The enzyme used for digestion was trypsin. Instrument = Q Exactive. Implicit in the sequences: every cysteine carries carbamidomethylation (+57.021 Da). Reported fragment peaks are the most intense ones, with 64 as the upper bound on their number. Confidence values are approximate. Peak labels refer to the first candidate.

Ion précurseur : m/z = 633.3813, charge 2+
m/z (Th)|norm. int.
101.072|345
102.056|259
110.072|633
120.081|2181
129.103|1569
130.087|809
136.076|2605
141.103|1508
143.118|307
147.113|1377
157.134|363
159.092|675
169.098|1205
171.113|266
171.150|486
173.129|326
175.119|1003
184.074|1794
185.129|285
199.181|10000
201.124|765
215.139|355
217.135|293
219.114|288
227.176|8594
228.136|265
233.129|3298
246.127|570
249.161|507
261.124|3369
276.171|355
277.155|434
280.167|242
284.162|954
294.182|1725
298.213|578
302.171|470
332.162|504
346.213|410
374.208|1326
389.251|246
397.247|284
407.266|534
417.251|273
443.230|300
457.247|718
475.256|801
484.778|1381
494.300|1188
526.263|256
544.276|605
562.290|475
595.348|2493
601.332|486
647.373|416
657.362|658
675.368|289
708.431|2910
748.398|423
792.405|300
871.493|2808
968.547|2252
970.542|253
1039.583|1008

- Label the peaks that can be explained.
  y1 +K 147.11
y2 +F 294.18
y3 +L 407.27
y4 +S 494.30
y5 +T 595.35
y6 +I 708.43
y7 +Y 871.49
y8 +P 968.55
y8++ 484.78
y9 +A 1039.58
b2 +LL 227.18
b3 +A 298.21
y1-H2O 129.10
y1-NH3 130.09
y2-H2O 276.17
y2-NH3 277.16
a2 199.18
int(AP-CO) 141.10
int(LA-CO) 157.13
int(AP) 169.10
int(SL-CO) 173.13
int(LA) 185.13
int(SL) 201.12
int(IT) 215.14
int(PY-CO) 233.13
int(PY) 261.12
int(ITS-H2O) 284.16
int(ITS) 302.17
int(APY) 332.16
int(PYI) 374.21
int(PYIT) 475.26
int(PYITS) 562.29
int(PYITSL) 675.37
imm. F 120.08
imm. Y 136.08

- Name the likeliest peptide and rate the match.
    LLAPYITSLFK, very strong